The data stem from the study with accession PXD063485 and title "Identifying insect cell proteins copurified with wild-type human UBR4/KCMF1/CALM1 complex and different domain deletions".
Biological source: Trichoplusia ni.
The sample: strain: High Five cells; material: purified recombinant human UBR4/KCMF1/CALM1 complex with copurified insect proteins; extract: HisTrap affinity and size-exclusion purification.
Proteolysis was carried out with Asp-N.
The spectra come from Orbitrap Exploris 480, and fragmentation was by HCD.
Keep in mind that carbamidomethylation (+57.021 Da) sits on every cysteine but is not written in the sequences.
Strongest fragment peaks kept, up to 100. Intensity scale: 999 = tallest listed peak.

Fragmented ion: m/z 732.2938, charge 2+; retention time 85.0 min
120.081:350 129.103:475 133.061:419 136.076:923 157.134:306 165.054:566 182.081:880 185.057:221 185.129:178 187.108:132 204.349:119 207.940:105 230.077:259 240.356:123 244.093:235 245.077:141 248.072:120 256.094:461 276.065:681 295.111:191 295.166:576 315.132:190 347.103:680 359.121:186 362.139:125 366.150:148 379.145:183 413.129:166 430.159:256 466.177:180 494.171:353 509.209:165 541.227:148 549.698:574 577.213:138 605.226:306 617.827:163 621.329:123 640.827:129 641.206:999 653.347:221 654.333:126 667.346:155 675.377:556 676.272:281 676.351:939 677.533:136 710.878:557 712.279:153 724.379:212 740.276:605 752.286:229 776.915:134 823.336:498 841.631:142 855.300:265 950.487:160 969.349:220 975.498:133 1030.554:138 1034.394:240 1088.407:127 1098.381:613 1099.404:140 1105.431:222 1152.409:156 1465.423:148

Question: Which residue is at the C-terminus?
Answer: Residue: tyrosine (Y).

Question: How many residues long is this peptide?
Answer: 12 residues long.

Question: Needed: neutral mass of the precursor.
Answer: Subtract 1.00728 from the m/z and multiply the result by 2: 1462.573 Da.

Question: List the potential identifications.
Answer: DCAFM(ox)VDNEAIY (almost certain)

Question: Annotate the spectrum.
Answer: 182.08: y1 | 295.17: y2 | 276.07: b2 | 347.10: b3 | 494.17: b4 | 641.21: b5 | 740.28: b6 | 855.30: b7 | 969.35: b8 | 1098.38: b9 | 577.21: b5-CH4SO | 676.27: b6-CH4SO | 1034.39: b9-CH4SO | 1105.43: b10-CH4SO | 1152.41: b10-NH3 | 248.07: a2 | 466.18: a4 | 712.28: a6 | 315.13: NEA internal | 359.12: DNE internal | 362.14: M(ox)VD internal | 366.15: AFM(ox) internal | 379.15: CAF internal | 430.16: DNEA internal | 509.21: FM(ox)VD internal | 120.08: immonium F | 136.08: immonium Y

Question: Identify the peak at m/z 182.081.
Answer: m/z 182.081 is due to y1, that is, the last residue (Y), charge 1+.